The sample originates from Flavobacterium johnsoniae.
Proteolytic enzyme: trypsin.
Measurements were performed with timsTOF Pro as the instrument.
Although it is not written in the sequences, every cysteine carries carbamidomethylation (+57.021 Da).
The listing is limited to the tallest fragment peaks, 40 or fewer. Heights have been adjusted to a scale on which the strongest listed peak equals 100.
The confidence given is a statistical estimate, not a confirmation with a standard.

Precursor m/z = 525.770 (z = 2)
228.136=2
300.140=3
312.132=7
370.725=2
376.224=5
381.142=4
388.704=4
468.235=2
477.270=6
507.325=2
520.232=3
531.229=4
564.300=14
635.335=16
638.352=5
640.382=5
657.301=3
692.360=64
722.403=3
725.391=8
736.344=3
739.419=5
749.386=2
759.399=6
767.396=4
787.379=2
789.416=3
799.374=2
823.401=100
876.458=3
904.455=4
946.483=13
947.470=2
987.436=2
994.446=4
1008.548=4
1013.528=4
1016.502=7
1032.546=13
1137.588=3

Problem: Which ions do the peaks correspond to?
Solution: y(3)+ at 376.224, y(4)+ at 477.270, y(5)+ at 564.300, y(6)+ at 635.335, y(7)+ at 692.360, y(8)+ at 823.401, b(2)+ at 228.136, b(7)-H2O+ at 657.301

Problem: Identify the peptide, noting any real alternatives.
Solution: NIMGASTTQK, almost certain, 99%

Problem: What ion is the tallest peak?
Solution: The ion y(8)+ gives the peak at m/z 823.401; it corresponds to the last 8 residues (MGASTTQK), charge 1+.